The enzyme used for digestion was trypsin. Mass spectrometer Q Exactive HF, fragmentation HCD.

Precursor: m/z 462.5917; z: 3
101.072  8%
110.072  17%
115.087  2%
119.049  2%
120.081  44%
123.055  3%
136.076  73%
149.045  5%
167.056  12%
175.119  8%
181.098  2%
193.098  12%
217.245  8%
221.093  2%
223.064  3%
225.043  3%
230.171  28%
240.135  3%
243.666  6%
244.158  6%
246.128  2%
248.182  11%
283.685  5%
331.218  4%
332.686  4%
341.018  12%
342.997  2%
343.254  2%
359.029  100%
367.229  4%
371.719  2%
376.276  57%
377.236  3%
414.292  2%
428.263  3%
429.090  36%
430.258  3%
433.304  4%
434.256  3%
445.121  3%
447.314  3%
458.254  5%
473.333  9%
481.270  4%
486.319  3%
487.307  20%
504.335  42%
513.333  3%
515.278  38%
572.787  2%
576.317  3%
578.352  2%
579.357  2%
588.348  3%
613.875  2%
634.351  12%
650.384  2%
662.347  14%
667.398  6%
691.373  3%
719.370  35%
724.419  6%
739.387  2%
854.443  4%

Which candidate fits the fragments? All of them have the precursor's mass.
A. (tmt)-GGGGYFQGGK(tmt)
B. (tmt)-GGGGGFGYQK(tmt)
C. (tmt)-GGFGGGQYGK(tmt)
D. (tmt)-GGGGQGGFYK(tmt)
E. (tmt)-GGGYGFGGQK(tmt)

B
The b and y ion matches total 3 for A, 8 for B, 4 for C, 2 for D and 2 for E.

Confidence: 99%
Peak assignments: 101.072 [Q immonium], 120.081 [F immonium], 136.076 [Y immonium], 193.098 [internal-GY-CO], 221.093 [internal-GY], 230.171 [whole tag], 244.158 [y2-NH3²⁺], 376.276 [y1], 458.254 [b4], 487.307 [y2-NH3], 504.335 [y2], 515.278 [b5], 634.351 [a6], 662.347 [b6], 667.398 [y3], 691.373 [a7], 719.370 [b7], 724.419 [y4]